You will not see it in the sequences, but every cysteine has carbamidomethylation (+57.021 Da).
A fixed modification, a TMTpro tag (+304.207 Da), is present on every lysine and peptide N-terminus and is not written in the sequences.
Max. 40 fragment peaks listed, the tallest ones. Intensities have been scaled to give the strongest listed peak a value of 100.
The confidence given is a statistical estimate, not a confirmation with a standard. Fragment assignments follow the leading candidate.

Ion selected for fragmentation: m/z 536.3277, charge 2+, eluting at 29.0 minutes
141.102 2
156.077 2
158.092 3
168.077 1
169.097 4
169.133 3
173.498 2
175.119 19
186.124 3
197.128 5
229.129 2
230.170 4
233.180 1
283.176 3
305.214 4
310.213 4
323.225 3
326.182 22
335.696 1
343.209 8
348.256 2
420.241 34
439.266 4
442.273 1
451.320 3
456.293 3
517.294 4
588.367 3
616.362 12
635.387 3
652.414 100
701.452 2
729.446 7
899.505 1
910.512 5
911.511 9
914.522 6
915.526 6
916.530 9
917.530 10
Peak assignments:
  141.102 internal PA-28
  158.092 y1-17
  169.097 internal PA
  169.133 internal PV-28
  175.119 y1
  197.128 internal PV
  229.129 y2-17
  305.214 whole tag
  310.213 internal PVL
  326.182 y3-17
  343.209 y3
  420.241 b1
  439.266 y4-17
  456.293 y4
  517.294 b2
  588.367 a3
  616.362 b3
  635.387 y6-17
  652.414 y6
  701.452 a4
  729.446 b4
Likeliest peptide: DPVLPAR
Match confidence: firm, 99%
Modified residues: only the fixed ones
Elemental formula: C42[13C]7H83N11[15N]2O13
Calculated monoisotopic mass: 1070.6409 Da
Precursor error: -0.0 ppm
Bonds covered: 5 of 6
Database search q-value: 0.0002
Precursor neutral mass: 1070.641 Da
Order not fixed by the main ion series: P5-A6

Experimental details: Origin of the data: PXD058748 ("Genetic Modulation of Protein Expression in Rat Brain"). Sample origin: Rattus norvegicus. Experimental condition: material: whole brain. The peptides result from digestion with trypsin. Acquired on Orbitrap Fusion with HCD.